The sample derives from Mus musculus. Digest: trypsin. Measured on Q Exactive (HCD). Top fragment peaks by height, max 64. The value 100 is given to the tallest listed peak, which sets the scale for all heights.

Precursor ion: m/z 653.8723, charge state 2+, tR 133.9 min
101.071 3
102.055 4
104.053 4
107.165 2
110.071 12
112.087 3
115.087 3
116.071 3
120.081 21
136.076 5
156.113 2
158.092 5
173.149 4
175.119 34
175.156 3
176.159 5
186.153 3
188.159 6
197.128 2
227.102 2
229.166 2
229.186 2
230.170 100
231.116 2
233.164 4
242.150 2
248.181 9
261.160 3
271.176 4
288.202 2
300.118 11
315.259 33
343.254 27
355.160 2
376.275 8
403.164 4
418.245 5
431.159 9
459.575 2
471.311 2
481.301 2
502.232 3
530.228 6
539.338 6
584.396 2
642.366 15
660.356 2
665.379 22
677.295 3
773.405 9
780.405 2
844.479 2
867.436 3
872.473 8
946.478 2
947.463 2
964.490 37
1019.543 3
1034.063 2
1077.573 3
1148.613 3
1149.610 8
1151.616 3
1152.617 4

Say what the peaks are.
175.119: y1; 288.202: y2; 665.379: y5; 780.405: y6; 867.436: y7; 964.490: y8; 343.254: b1; 642.366: b4; 773.405: b5; 872.473: b6; 1019.543: b7; 158.092: y1-NH3; 271.176: y2-NH3; 418.245: y3-NH3; 946.478: y8-H2O; 947.463: y8-NH3; 315.259: a1; 844.479: a6; 231.116: MV internal; 233.164: FL-CO internal; 261.160: FL internal; 300.118: PSD internal; 431.159: PSDM internal; 530.228: PSDMV internal; 677.295: PSDMVF internal; 104.053: imm M; 112.087: imm R-NH3; 120.081: imm F; 230.170: whole tag

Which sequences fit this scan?
#1 (tmt)-IPSDMVFLR [99%]

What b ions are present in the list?
b1, b4, b5, b6 and b7.

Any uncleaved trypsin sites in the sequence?
No.